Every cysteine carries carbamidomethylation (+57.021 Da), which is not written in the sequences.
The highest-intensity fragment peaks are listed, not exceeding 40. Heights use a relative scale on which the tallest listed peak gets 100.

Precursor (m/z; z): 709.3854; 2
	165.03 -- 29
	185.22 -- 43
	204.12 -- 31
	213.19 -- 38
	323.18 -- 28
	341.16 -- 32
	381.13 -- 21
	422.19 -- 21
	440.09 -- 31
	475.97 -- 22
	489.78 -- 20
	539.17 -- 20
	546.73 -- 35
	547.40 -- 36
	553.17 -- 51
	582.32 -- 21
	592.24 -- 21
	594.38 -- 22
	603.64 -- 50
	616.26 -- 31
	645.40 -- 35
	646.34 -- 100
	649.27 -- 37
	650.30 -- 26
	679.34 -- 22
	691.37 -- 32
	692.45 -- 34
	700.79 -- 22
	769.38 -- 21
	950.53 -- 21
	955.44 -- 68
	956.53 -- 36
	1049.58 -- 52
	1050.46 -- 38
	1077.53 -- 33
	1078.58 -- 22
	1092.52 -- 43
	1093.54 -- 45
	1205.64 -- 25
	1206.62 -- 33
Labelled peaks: none
Sequence: none found

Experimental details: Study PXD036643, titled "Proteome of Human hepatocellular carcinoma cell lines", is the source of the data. Sampled organism(s): Homo sapiens. Experimental condition: run type: fraction series; strain: HCCLM3; material: cultured cells; health: hepatocellular carcinoma; medium: DMEM with 10% fetal bovine serum; extract: whole-cell lysate tryptic peptides, high-pH reversed-phase fractionated; fraction: 4. Digest: trypsin. Instrument: Q Exactive HF, HCD. Fragment masses are of low resolution, good to about 0.5 m/z.